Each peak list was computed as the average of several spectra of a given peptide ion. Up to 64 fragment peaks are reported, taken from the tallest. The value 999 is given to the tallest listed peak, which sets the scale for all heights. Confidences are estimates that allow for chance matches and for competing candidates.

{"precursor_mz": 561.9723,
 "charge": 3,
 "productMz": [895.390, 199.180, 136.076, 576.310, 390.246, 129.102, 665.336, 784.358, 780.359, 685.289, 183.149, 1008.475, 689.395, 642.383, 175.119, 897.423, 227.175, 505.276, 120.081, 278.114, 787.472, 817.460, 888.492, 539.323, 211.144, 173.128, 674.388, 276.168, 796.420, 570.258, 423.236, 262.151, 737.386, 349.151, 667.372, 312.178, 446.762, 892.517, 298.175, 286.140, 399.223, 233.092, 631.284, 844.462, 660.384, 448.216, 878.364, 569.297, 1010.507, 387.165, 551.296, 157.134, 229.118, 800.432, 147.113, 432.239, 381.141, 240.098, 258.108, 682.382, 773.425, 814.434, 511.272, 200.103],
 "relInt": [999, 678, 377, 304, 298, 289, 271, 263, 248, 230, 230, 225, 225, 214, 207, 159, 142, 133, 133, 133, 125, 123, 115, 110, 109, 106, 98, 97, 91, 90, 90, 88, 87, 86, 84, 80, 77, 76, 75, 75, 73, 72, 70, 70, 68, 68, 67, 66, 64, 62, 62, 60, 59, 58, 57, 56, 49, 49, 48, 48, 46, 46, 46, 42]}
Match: PLSLQQEAQIADSRK, 0.99
Explained intensity: 26%
Backbone bonds with an ion: 11 of 14
Annotation:
m/z 129.102: y(1)-H2O
m/z 147.113: y(1)
m/z 183.149: a(2)
m/z 211.144: b(2)
m/z 298.175: b(3)
m/z 390.246: y(3)
m/z 505.276: y(4)
m/z 539.323: b(5)
m/z 576.310: y(5)
m/z 667.372: b(6)
m/z 689.395: y(6)
m/z 737.386: y(13)²⁺
m/z 796.420: b(7)
m/z 800.432: y(7)-NH3
m/z 817.460: y(7)
m/z 888.492: y(8)

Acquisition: Sample species: Escherichia coli. Fragmented by HCD.